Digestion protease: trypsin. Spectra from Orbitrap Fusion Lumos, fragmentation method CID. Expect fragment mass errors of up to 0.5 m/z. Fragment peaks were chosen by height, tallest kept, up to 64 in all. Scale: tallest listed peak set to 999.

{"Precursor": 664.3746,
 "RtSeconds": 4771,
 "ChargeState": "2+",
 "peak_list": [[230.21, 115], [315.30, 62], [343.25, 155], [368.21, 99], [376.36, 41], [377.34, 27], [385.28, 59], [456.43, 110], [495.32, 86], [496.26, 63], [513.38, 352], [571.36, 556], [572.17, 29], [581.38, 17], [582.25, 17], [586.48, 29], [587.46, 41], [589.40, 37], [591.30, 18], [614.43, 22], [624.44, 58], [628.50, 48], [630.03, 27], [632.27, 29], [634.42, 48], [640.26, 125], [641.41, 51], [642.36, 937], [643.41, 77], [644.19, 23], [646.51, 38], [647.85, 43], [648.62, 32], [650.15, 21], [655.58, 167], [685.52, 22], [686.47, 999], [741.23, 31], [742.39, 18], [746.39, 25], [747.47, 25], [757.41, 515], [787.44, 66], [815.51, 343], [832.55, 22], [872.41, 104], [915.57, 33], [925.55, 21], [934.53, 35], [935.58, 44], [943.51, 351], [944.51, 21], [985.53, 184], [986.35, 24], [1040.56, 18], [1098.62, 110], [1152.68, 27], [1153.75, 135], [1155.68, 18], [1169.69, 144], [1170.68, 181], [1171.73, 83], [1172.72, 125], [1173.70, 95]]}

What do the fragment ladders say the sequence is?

For precursor m/z 664.3746 and charge 2+: neutral mass 1326.735 Da.

Take water plus a proton (19.018) as the start and read the y series from the C-terminus:
y? 385.28: +366.26 = a gap of unknown composition
y? 513.38: +128.10 = Q
y? 642.36: +128.98 = E
y? 757.41: +115.05 = D
y? 872.41: +115.00 = D
y? 985.53: +113.12 = L/I
Subtract the last y ion from the whole peptide (MH+): 342.21 = L/I with the terminal +229.16

b ions, from the N-terminus, starting at a proton (1.007):
b1 343.25: +342.24 = L/I with the terminal +229.16
b2 456.43: +113.18 = L/I
b3 571.36: +114.93 = D
b4 686.47: +115.11 = D
b5 815.51: +129.04 = E
b6 943.51: +128.00 = Q
b7 1040.56: +97.05 = P
b8 1153.75: +113.19 = L/I
Gap from the last b ion to MH+ - H2O: 155.98 = R

So the match is [TMT6plex]-LLDDEQPLR, and its mass works out to 1326.735 Da. Caveat: nothing in these steps tells L from I.

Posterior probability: 0.99
Annotation: a1 (315.30), b1 (343.25), y3-NH3 (368.21), y3 (385.28), b2 (456.43), y4-H2O (495.32), y4 (513.38), b3 (571.36), b3 isotope (572.17), y5-H2O (624.44), y5 (642.36), y5 isotope (643.41), prec-H2O^2+ (655.58), b4 (686.47), y6 (757.41), a5 (787.44), b5 (815.51), y7 (872.41), a6 (915.57), b6-H2O (925.55), b6 (943.51), b6 isotope (944.51), y8 (985.53), y8 isotope (986.35), b7 (1040.56), b8 (1153.75)